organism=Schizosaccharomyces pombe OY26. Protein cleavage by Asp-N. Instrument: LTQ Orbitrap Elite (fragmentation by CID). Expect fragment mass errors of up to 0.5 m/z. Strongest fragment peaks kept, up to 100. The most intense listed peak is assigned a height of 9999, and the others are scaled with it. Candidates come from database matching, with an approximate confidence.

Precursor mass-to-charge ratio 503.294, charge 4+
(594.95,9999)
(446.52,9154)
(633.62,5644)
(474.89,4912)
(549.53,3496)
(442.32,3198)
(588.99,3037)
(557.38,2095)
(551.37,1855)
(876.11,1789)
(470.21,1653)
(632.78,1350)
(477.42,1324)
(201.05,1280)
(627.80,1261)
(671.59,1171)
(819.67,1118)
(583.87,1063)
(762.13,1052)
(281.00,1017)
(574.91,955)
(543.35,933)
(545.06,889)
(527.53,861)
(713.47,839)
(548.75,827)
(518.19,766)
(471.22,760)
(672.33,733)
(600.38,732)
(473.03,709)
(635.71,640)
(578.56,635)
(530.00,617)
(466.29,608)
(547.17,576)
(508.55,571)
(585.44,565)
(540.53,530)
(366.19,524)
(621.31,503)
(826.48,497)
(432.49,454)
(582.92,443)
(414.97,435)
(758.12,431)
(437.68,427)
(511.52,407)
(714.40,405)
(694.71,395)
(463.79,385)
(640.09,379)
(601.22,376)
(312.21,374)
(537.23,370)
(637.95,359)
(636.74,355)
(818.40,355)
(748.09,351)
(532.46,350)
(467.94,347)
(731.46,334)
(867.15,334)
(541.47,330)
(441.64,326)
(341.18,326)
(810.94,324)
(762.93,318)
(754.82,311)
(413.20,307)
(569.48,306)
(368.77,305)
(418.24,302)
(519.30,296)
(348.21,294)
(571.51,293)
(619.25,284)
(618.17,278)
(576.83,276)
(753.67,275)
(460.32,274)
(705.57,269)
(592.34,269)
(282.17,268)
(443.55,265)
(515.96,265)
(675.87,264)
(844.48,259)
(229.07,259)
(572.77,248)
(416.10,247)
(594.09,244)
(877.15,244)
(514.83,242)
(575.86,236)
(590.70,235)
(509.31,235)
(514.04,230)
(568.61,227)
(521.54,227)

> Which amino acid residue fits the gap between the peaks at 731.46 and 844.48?
The match is leucine or isoleucine (L/I): gap 113.02, residue mass 113.08.

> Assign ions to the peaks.
731.46 = y6 | 844.48 = y7 | 632.78 = y16+++ | 229.07 = b2 | 527.53 = b9++ | 583.87 = b10++ | 819.67 = b14++ | 876.11 = b15++ | 713.47 = y6-H2O | 574.91 = b10-H2O++ | 201.05 = a2

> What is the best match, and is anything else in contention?
DLHTRLSETLLARMIKL
Probability: 0.99
Alternative assignments: none close

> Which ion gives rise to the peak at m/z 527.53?
The identity of the m/z 527.53 peak is b9++: the first 9 residues (DLHTRLSET), charge 2+.

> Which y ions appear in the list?
y6, y7 and y16.

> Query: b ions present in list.
b2, b9, b10, b14 and b15.